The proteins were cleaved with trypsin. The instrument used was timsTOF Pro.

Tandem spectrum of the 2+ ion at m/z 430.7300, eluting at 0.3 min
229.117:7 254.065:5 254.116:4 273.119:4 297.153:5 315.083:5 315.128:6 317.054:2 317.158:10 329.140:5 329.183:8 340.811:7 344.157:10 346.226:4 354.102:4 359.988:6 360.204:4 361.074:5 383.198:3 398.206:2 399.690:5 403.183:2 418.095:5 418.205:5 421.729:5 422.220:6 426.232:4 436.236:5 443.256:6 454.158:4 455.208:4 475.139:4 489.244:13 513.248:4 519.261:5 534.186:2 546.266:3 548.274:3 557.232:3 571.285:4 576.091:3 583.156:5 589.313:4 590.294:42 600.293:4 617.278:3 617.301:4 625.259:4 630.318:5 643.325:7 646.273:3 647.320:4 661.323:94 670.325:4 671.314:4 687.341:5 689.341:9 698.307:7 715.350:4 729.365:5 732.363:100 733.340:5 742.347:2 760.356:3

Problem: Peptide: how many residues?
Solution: 9 amino acid residues.

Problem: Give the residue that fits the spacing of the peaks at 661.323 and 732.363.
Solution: Taking the difference yields 71.040, in agreement with alanine (A), residue mass 71.037.

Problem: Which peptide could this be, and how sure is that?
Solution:
#1 KAATAGADR - 98%

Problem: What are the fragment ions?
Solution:
418.205 → y4
489.244 → y5
590.294 → y6
661.323 → y7
732.363 → y8
443.256 → b5
273.119 → y2-17
344.157 → y3-17
643.325 → y7-18
715.350 → y8-17
426.232 → b5-17
421.729 → p-18^2
422.220 → p-17^2
315.128 → internal AGAD

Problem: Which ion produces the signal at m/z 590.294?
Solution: Peak m/z 590.294 -> y6: the last 6 residues (TAGADR), charge 1+.